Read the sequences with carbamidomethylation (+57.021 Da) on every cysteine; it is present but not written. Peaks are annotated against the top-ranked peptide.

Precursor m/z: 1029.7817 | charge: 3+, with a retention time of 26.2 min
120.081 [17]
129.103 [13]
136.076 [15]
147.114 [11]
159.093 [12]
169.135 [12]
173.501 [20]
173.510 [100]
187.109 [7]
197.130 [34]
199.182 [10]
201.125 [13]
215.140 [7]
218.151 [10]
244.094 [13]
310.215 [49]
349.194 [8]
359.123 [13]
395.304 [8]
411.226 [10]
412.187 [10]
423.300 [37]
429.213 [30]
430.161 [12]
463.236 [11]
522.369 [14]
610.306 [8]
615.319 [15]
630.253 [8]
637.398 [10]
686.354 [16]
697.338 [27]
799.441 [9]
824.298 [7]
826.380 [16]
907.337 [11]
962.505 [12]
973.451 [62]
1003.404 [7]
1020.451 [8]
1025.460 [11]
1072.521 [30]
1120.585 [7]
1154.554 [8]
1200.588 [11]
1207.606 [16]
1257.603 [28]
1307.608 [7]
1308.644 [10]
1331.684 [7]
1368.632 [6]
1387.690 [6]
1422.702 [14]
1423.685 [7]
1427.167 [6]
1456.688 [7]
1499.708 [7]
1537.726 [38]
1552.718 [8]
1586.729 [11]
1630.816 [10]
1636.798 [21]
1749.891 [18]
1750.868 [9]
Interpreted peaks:
y1: 147.114
y2: 218.151
y3: 349.194
y4: 463.236
y5: 610.306
y6: 697.338
y7: 826.380
y8: 973.451
y9: 1072.521
y10: 1200.588
y11: 1257.603
y13: 1499.708
y14: 1586.729
y19^2+: 1025.460
b2: 244.094
b3: 359.123
b4: 430.161
b7: 824.298
y1-H2O: 129.103
y2-NH3: 201.125
y12-NH3: 1368.632
b8-H2O: 907.337
Imm-F: 120.081
Imm-Y: 136.076
Putative peptide: NEDACSFTLYGDGASNQGQVFESFNMAK (very high)
Mods: only the fixed ones | Precursor mass error: +6.8 ppm | Matched intensity: 37% | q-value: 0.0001 | From protein: Pyruvate dehydrogenase E1 component subunit alpha, mitochondrial (PDA1, P16387) | Residues: 205-232 | Species: Saccharomyces cerevisiae | Order taken from the database: N1-E2, C5-F7, T8-L9, Y10-A14, N16-Q17

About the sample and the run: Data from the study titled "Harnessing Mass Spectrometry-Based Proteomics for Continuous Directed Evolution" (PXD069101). Material from Saccharomyces cerevisiae was analysed. Sample details: method: nano C18 LC, Orbitrap Fusion DDA, label-free. Digestion enzyme: trypsin. Ions fragmented via HCD.